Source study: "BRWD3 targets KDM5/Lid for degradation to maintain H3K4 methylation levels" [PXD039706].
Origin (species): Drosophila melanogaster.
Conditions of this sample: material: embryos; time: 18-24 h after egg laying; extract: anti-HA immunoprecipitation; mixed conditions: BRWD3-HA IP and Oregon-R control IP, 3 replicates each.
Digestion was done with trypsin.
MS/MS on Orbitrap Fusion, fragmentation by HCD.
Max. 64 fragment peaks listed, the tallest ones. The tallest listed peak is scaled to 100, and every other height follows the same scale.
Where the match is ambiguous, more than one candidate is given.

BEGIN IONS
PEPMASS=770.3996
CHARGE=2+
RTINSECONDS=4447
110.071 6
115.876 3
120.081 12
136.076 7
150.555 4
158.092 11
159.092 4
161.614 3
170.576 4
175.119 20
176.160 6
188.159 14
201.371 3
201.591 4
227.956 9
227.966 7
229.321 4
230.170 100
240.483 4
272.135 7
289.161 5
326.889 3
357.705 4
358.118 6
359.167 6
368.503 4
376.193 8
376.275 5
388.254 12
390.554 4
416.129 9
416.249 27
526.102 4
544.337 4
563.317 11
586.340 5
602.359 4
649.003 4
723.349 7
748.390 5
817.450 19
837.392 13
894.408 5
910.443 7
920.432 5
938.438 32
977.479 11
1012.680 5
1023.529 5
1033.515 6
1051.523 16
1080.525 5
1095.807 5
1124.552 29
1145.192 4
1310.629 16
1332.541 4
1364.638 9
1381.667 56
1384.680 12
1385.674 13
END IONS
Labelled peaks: 120.081 is immonium F; 158.092 is y1-NH3; 159.092 is immonium W; 175.119 is y1; 230.170 is tag ion; 272.135 is y2-NH3; 289.161 is y2; 359.167 is y3-NH3; 376.193 is y3; 388.254 is a1; 416.249 is b1; 563.317 is b2; 602.359 is y5; 723.349 is b3; 817.450 is y8; 837.392 is b5; 910.443 is a6; 920.432 is b6-H2O; 938.438 is b6; 977.479 is y9; 1023.529 is a7; 1033.515 is b7-H2O; 1051.523 is b7; 1124.552 is y10
First choice: [TMT6plex]-WFC[Carbamidomethyl]GGTLISNR
ID confidence: 0.99
Modifications: a TMT 6/10/11-plex tag on the N-terminus and carbamidomethylation on C3
Formula: C66[13C]4H107N18[15N]O18S
Bond coverage: 9 of 10
Order taken from the database: none